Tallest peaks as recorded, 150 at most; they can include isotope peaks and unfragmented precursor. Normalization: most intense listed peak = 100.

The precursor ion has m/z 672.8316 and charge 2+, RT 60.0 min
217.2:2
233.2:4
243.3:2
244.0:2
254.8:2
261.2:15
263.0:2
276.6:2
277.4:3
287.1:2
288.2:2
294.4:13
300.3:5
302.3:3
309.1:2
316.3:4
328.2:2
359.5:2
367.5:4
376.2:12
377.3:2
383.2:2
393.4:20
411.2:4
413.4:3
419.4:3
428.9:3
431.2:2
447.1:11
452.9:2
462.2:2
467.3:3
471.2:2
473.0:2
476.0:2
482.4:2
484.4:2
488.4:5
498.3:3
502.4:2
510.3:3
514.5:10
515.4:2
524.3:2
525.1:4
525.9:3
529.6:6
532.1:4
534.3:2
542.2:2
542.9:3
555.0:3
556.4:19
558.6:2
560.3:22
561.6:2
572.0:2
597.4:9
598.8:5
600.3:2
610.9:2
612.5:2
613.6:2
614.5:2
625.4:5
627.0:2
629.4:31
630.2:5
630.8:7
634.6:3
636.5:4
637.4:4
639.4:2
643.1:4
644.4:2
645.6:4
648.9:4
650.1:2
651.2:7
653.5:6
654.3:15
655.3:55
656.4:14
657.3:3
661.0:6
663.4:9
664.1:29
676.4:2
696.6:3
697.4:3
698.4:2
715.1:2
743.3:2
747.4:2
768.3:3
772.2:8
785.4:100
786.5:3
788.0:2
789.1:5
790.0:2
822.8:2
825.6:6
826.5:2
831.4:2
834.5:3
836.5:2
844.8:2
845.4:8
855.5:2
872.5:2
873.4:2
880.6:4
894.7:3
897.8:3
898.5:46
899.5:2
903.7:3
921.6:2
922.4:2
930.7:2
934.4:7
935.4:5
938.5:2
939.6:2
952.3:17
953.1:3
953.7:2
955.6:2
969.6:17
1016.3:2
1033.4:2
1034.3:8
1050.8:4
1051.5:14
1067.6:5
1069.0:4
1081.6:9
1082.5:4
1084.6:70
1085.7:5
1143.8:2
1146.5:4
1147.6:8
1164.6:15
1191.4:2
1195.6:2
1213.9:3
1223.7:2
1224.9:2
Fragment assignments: {"233.2": "a2", "261.2": "b2", "294.4": "y2", "376.2": "b3", "377.3": "b3 13C", "393.4": "y3", "447.1": "b4", "556.4": "y4", "560.3": "b5", "664.1": "parent-18(2+)", "785.4": "y6", "786.5": "y6 13C", "880.6": "y7-18", "898.5": "y7", "899.5": "y7 13C", "934.4": "b8-18", "952.3": "b8", "969.6": "y8", "1051.5": "b9", "1067.6": "y9-17", "1084.6": "y9", "1085.7": "y9 13C", "1146.5": "b10-18", "1147.6": "b10-17", "1164.6": "b10"}
Suggested sequence: MEDALDNYVIR[+6.0201], 99%
Mods: a heavy SILAC label on R11; Monoisotopic mass: 1343.6487 Da; Share of listed intensity explained: 48%; Cleavages seen: 8 of 10; Protein match: Propionyl-CoA carboxylase alpha chain, mitochondrial (Pcca, Q91ZA3); Species: Mus musculus; Measured neutral mass: 1343.649 Da; Order not shown by the fragments: M1-E2, D6-N7

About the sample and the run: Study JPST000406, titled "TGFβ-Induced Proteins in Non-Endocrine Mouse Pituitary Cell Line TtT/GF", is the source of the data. The sample was taken from Mus musculus. Conditions of this sample: strain: TtT/GF; material: cultured cells; silac mix: vehicle (light) and SB431542 TGFβ receptor I inhibitor (heavy); fraction: fraction 2. The sample was digested using trypsin. Instrument used: LTQ Orbitrap. Fragments were measured at unit resolution, so match them within 0.5 m/z.